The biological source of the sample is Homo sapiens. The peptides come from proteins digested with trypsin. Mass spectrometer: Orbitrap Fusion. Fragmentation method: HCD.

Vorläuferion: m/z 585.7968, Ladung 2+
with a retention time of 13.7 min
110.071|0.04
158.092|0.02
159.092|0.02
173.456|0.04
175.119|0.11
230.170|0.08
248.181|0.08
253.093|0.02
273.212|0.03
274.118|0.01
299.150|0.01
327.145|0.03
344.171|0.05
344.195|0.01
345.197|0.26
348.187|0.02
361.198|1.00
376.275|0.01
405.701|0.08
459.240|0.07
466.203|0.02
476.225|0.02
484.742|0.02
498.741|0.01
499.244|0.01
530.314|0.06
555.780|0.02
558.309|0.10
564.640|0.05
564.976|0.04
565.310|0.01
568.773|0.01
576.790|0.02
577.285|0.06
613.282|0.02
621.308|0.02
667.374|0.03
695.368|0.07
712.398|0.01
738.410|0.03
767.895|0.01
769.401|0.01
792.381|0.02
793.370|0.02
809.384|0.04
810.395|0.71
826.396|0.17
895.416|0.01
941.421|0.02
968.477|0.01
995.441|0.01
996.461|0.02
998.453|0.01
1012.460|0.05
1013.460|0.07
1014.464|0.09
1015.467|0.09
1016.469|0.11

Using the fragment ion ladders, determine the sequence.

Precursor at m/z 585.7968 and 2+, hence neutral mass 1169.579 Da.

The y-ion series, read from the C-terminus, with a start of 19.018 (water plus a proton):
y1 175.119: +156.101 = R
y2 361.198: +186.079 = W
y3 476.225: +115.027 = D
y4 613.282: +137.057 = H
y6 826.396: +213.114 = maybe G + R, or N + V; order not shown
Going from the last y ion to the whole peptide (MH+): 344.19 = a mass that would fit D, after taking off the terminal +229.16

In the b series, reading runs from the N-terminus and begins at a proton (1.007):
b1 345.197: +344.190 = a mass that would fit D, after taking off the terminal +229.16
b2 459.240: +114.043 = N
b3 558.309: +99.069 = V
b4 695.368: +137.059 = H
b5 810.395: +115.027 = D
Gap between the last b ion and the whole peptide (MH+, less water): 342.18 = maybe R + W; order not shown

The steps fix <344.190>NVHDWR, where a mass stands for residues that they leave open.

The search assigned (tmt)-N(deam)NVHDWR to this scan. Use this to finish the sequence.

344.190 = (tmt)-N(deam) (calculated 344.190)
Peptide mass: 1169.578 Da (calculated).

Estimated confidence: confident
Fragment annotation: 110.071 -> imm. H, 158.092 -> y1-NH3, 159.092 -> imm. W, 175.119 -> y1, 230.170 -> cleaved tag, 253.093 -> int HD, 344.171 -> y2-NH3, 345.197 -> b1, 348.187 -> b4^2, 361.198 -> y2, 405.701 -> b5^2, 459.240 -> b2, 466.203 -> int NVHD, 476.225 -> y3, 498.741 -> b6^2, 499.244 -> b6^2 iso1, 530.314 -> a3, 558.309 -> b3, 576.790 -> prec-H2O^2, 577.285 -> prec-NH3^2, 613.282 -> y4, 667.374 -> a4, 695.368 -> b4, 792.381 -> b5-H2O, 793.370 -> b5-NH3, 810.395 -> b5, 826.396 -> y6